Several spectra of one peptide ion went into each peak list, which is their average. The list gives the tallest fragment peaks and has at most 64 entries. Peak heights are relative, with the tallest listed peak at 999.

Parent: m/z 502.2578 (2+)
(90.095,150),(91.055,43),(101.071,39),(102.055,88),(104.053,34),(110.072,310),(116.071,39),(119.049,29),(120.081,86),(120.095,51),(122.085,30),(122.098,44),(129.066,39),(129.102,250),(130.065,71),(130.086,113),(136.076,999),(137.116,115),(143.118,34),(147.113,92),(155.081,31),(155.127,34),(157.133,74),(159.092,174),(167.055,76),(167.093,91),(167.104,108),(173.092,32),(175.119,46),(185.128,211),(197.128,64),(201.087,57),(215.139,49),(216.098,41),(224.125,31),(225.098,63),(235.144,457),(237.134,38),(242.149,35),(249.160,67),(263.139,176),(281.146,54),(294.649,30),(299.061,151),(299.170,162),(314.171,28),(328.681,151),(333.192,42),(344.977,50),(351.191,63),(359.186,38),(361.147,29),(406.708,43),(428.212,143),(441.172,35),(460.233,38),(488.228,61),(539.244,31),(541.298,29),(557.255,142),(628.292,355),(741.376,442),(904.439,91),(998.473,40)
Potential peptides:
#1 VYLAEEGGR[Label:13C(6)15N(4)] (99%)
Calculated monoisotopic mass: 1002.5010 Da | Explained intensity: 50% | Bonds covered: 8 of 8 | Protein match: Protease 7 (ompT, P09169) | Organism: Escherichia coli | Order not shown by the fragments: none
Fragment matches:
185.13 y1
242.15 y2
299.17 y3
428.21 y4
557.26 y5
628.29 y6
741.38 y7
904.44 y8
263.14 b2
539.24 y5-H2O
235.14 a2
173.09 int. AE-CO
201.09 int. AE
314.17 int. LAE
102.06 immonium E
136.08 immonium Y

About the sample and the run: The sample was sourced from Escherichia coli. These are HCD spectra.